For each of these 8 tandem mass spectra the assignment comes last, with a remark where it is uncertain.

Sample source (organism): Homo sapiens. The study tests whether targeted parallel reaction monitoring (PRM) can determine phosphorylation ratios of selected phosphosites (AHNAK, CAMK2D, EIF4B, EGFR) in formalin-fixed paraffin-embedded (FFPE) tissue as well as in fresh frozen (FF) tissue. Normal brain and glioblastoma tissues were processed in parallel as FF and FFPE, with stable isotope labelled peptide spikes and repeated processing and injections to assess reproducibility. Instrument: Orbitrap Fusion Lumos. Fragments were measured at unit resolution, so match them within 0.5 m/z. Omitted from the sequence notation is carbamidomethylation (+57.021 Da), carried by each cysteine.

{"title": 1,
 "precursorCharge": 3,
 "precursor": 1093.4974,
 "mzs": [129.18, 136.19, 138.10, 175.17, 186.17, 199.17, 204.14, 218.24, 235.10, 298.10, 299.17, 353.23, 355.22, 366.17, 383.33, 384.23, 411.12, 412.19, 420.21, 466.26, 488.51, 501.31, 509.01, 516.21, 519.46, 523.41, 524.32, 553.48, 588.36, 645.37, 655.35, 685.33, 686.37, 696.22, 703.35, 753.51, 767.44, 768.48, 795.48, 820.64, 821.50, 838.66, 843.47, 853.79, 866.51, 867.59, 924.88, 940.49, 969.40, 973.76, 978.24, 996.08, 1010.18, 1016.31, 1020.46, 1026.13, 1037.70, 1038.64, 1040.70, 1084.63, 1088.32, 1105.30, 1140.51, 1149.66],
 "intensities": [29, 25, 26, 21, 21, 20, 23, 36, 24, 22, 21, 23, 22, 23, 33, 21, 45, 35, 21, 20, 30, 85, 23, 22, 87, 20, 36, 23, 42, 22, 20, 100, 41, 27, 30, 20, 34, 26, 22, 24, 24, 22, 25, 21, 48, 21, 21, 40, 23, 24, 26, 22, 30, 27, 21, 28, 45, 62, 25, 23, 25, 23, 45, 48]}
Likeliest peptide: unidentified

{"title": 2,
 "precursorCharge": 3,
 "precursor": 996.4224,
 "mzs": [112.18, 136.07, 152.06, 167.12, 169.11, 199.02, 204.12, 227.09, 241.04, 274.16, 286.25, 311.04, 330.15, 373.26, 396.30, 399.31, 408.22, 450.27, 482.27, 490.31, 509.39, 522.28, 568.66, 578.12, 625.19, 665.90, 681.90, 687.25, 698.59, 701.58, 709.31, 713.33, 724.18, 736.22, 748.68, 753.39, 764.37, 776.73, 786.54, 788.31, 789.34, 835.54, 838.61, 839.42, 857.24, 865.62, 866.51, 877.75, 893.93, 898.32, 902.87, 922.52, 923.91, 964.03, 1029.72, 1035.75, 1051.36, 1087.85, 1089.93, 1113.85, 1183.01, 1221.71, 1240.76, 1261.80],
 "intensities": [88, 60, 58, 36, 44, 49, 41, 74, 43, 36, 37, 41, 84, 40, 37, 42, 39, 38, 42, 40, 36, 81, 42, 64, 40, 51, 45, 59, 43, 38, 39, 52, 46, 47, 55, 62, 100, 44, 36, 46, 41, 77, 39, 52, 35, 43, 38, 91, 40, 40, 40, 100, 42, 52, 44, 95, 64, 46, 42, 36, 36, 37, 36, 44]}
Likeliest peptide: RLS(ph)LES(ph)EGAGEGAAAS(ph)PELSALEEAFR (98%)
Mods: phosphorylation on S3, phosphorylation on S6 and phosphorylation on S16; Bonds covered: 7 of 26; Order taken from the database: R1-A13, A14-S16, P17-E18, L22-E23, E24-R27
Annotated peaks: 522.28 = y4; 764.37 = y6; 835.54 = y7; 922.52 = y8; 1035.75 = y9; 1261.80 = y11; 709.31 = b13^2+; 964.03 = parent-98^3+

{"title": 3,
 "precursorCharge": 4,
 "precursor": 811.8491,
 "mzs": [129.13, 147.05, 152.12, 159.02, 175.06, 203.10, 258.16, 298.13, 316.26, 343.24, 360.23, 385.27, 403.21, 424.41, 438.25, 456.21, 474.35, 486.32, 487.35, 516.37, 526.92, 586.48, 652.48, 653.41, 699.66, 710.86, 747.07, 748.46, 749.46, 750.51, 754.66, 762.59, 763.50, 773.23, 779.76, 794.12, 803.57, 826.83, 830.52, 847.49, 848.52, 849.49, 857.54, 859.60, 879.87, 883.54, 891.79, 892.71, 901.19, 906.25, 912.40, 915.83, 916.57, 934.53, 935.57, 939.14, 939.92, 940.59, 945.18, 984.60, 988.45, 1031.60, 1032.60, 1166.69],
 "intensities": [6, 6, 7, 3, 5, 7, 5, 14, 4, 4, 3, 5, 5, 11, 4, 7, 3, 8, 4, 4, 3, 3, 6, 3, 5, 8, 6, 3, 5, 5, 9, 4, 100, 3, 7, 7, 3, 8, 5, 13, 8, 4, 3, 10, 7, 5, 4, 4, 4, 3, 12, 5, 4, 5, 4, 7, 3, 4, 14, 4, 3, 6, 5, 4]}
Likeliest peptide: DSISAVSSEKVS(ph)PS(ph)KSPSLS(ph)PSPPS(ph)PLEK (50%); DSISAVSSEKVSPS(ph)KS(ph)PSLS(ph)PSPPS(ph)PLEK (15%); DSISAVS(ph)SEKVSPS(ph)KSPSLS(ph)PSPPS(ph)PLEK (15%); DSISAVSS(ph)EKVSPS(ph)KSPSLS(ph)PSPPS(ph)PLEK (10%)
The doubt is over which residue is modified.
Annotated peaks (best match): 147.05 = y1; 486.32 = y4; 847.49 = y7; 424.41 = y7^2+; 934.53 = y8; 1031.60 = y9; 203.10 = b2; 316.26 = b3; 403.21 = b4; 474.35 = b5; 129.13 = y1-18; 258.16 = y2-18; 652.48 = y6-98; 749.46 = y7-98; 298.13 = b3-18; 385.27 = b4-18; 456.21 = b5-18; 175.06 = a2; 826.83 = b16-98^2+ or b23-17^3+; 848.52 = y7 iso1; 1032.60 = y9 iso1

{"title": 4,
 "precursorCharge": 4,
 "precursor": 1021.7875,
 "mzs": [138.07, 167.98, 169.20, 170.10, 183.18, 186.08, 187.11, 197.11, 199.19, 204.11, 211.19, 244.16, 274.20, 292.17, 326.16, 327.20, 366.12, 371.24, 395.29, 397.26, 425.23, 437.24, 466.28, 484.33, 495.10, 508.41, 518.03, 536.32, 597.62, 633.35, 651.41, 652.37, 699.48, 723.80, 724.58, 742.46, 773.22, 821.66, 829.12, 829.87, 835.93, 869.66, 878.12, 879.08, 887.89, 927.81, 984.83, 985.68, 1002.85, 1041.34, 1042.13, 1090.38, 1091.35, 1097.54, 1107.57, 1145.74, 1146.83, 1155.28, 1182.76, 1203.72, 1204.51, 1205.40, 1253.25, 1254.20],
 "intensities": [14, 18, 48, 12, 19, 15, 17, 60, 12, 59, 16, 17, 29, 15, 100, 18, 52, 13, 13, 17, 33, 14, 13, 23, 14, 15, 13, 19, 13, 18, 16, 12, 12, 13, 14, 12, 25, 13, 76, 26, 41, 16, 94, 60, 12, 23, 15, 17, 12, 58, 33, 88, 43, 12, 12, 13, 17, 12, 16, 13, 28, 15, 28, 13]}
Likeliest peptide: no confident match

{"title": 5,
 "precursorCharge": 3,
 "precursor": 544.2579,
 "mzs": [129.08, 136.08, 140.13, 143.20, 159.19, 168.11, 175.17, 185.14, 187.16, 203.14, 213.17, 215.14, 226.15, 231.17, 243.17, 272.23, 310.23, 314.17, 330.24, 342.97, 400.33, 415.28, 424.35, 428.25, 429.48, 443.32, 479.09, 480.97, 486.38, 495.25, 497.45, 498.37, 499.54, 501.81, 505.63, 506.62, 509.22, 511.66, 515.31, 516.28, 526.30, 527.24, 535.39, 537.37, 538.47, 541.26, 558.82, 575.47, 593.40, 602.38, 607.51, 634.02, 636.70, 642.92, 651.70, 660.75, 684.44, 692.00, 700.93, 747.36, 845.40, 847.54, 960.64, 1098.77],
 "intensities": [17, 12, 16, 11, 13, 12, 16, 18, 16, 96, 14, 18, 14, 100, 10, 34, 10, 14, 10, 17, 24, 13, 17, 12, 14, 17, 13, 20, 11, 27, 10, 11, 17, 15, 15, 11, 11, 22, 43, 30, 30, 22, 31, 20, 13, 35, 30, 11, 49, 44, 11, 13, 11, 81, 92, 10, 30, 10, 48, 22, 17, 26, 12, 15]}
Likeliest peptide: TEVSSS(ph)IYFHKPR (85%); TEVSS(ph)SIYFHKPR (10%)
The doubt is over which residue is modified.
Mods: phosphorylation on S6; Bonds covered: 9 of 12; Order taken from the database: T1-E2, S4-S6
Annotated peaks (best match): 175.17 = y1; 272.23 = y2; 400.33 = y3; 537.37 = y4; 684.44 = y5; 342.97 = y5^2+; 847.54 = y6; 424.35 = y6^2+; 960.64 = y7; 480.97 = y7^2+; 651.70 = y10^2+; 700.93 = y11^2+; 231.17 = b2; 330.24 = b3; 515.31 = y8-98^2+; 558.82 = y9-98^2+; 602.38 = y10-98^2+; 692.00 = y11-18^2+; 213.17 = b2-18; 203.14 = a2; 511.66 = parent-98^3+; 136.08 = imm(Y)

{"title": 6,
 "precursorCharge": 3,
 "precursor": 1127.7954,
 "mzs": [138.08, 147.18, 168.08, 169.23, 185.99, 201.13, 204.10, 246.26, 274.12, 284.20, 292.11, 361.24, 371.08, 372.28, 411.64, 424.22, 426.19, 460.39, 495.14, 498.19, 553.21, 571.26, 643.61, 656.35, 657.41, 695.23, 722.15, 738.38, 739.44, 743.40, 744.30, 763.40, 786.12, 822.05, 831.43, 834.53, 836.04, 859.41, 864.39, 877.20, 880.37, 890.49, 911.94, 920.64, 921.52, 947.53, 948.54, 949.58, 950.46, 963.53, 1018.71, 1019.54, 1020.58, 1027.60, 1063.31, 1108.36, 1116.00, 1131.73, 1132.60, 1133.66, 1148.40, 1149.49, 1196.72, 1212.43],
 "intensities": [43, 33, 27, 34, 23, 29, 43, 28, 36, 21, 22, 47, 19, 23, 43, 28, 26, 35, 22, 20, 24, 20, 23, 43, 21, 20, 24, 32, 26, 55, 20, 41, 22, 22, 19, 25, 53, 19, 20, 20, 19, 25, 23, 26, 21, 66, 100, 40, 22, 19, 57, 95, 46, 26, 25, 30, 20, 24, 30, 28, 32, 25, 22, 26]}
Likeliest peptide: NAPPGGDEPLAET(ph)ES(ph)ES(ph)EAELAGFSPVVDVK (99%)
Mods: phosphorylation on T13, phosphorylation on S15 and phosphorylation on S17; Bonds covered: 13 of 30; Order taken from the database: N1-E8, P9-L10, E12-E20, P26-V27
Annotated peaks: 147.18 = y1; 246.26 = y2; 361.24 = y3; 460.39 = y4; 656.35 = y6; 743.40 = y7; 372.28 = y7^2+; 890.49 = y8; 947.53 = y9; 1018.71 = y10; 1131.73 = y11; 738.38 = b8; 948.54 = b10; 1019.54 = b11; 168.08 = b2-18; 657.41 = y6 iso1; 744.30 = y7 iso1; 949.58 = b10 iso1; 1020.58 = b11 iso1

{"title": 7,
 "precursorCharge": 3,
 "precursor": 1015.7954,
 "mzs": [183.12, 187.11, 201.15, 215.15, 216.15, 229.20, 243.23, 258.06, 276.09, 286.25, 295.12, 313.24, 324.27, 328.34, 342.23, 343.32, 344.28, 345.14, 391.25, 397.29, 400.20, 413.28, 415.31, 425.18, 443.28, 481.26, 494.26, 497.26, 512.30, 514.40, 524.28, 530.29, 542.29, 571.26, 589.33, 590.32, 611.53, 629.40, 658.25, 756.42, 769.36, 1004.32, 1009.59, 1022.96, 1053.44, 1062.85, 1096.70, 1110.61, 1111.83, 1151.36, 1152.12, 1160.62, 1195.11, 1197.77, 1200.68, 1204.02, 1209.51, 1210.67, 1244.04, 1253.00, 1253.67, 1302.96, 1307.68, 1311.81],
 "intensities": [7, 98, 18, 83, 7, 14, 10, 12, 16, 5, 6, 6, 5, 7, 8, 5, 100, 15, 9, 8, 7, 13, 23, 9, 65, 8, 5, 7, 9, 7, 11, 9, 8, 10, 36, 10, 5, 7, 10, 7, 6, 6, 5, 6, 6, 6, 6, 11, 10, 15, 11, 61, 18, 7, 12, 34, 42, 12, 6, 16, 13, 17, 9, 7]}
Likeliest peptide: TLEVVSPSQSVTGSAGHTPYYQS(ph)PTDEK (95%)
Mods: phosphorylation on S23; Bonds covered: 13 of 27; Order taken from the database: T1-L2, S8-Q9, V11-T18, P19-Q22, P24-T25, E27-K28
Annotated peaks: 276.09 = y2; 391.25 = y3; 589.33 = y5; 295.12 = y5^2+; 756.42 = y6; 1307.68 = y10; 1009.59 = y18^2+; 1053.44 = y19^2+; 1160.62 = y21^2+; 215.15 = b2; 344.28 = b3; 443.28 = b4; 542.29 = b5; 629.40 = b6; 571.26 = y5-18; 658.25 = y6-98; 1204.02 = y23-98^2+; 425.18 = b4-18; 1110.61 = b11-17; 187.11 = a2; 415.31 = a4; 514.40 = a5; 524.28 = y8^2+ or b5-18; 1200.68 = a12 or y22-17^2+; 1209.51 = y22^2+ or y10-98; 1253.00 = y23^2+ or y24-98^2+; 590.32 = y5 iso1

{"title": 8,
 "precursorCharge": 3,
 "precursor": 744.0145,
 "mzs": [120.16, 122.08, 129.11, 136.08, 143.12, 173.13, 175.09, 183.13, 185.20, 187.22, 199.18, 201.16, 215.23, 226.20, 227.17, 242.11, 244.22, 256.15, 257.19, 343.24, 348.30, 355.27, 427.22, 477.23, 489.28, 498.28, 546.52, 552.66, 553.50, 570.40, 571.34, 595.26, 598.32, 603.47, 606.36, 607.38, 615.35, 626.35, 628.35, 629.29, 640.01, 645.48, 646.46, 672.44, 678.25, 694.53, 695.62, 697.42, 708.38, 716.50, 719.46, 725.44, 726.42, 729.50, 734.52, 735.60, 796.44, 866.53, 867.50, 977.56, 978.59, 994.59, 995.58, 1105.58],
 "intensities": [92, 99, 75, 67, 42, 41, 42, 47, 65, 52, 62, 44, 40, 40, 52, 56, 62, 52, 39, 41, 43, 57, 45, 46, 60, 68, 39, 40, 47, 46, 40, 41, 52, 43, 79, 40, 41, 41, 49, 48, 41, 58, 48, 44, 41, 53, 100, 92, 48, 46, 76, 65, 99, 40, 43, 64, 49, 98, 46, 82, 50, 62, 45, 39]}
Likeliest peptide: TGS(ph)PGSEVVTLQQFLEESNK (55%); T(ph)GSPGSEVVTLQQFLEESNK (25%); TGSPGS(ph)EVVTLQQFLEESNK (20%)
The doubt is over which residue is modified.
Annotated peaks (best match): 348.30 = y3; 477.23 = y4; 606.36 = y5; 719.46 = y6; 866.53 = y7; 994.59 = y8; 498.28 = b10^2+; 598.32 = b7-98; 697.42 = b8-98; 796.44 = b9-98; 120.16 = imm(F); 607.38 = y5 iso1; 867.50 = y7 iso1